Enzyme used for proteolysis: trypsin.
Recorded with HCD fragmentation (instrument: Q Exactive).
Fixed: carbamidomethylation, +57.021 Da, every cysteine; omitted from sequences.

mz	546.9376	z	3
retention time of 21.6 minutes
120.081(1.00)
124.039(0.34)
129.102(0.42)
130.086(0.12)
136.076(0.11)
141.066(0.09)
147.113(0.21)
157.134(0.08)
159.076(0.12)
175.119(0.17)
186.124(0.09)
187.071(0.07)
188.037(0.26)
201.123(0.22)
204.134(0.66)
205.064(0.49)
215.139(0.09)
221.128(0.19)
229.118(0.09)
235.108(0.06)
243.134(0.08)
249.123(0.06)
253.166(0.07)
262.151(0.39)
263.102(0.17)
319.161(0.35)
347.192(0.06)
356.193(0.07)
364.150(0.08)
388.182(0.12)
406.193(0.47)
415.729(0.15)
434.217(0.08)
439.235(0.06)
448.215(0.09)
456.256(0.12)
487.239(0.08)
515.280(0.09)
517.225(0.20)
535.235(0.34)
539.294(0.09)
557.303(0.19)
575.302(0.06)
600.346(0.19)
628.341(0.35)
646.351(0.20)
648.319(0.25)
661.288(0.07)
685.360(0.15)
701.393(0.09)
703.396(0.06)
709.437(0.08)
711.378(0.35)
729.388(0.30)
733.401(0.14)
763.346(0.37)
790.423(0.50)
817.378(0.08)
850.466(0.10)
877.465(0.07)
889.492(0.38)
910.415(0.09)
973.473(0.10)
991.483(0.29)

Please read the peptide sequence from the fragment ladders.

The precursor m/z of 546.9376 at charge 3+ translates to a neutral mass of 1637.791 Da.

y ladder, read from the C-terminal end, beginning with water plus a proton (19.018):
y1 147.113: +128.095 = K
y2 204.134: +57.021 = G
y3 319.161: +115.027 = possibly D
y4 406.193: +87.032 = S
y5 535.235: +129.042 = E
y6 648.319: +113.084 = L/I
y7 763.346: +115.027 = D
y8 910.415: +147.069 = F
Between the last y ion and the whole peptide (MH+): 728.38 = an unread stretch

Reading the b ions from the N-terminus, with a proton (1.007) as the start:
b 456.256: +455.249 = an unread stretch
b 557.303: +101.047 = T
b 628.341: +71.038 = A
b 729.388: +101.047 = T
b 991.483: +262.095 = perhaps D + F, or M + M (order unknown)

What the steps support is <gap 455.249>TATFDLES<gap 115.027>GK; they leave the rest open. L is written for L/I.

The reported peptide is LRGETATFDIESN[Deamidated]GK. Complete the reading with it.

Gap 455.249 -> LRGE (455.249)
Gap 115.027 -> N[Deamidated] (115.027)
Whole peptide: calculated 1637.790 Da, measured 1637.791.

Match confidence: 99%
Fragment matches:
* 147.113 = y_1 +K
* 204.134 = y_2 +G
* 319.161 = y_3 +N[Deamidated]
* 406.193 = y_4 +S
* 535.235 = y_5 +E
* 648.319 = y_6 +I
* 763.346 = y_7 +D
* 910.415 = y_8 +F
* 456.256 = b_4
* 557.303 = b_5 +T
* 628.341 = b_6 +A
* 729.388 = b_7 +T
* 991.483 = b_9 +FD
* 129.102 = y_1-H2O
* 130.086 = y_1-NH3
* 186.124 = y_2-H2O
* 388.182 = y_4-H2O
* 517.225 = y_5-H2O
* 253.166 = b_2-NH3
* 539.294 = b_5-H2O
* 711.378 = b_7-H2O
* 356.193 = b_7-H2O^2
* 973.473 = b_9-H2O
* 487.239 = b_9-H2O^2
* 600.346 = a_6
* 701.393 = a_7
* 159.076 = int(GE-CO)
* 187.071 = int(GE)
* 201.123 = int(DI-CO)
* 215.139 = int(IE-CO)
* 221.128 = int(TF-CO)
* 229.118 = int(DI)
* 235.108 = int(FD-CO)
* 243.134 = int(IE)
* 249.123 = int(TF)
* 263.102 = int(FD)
* 364.150 = int(TFD)
* 120.081 = F immonium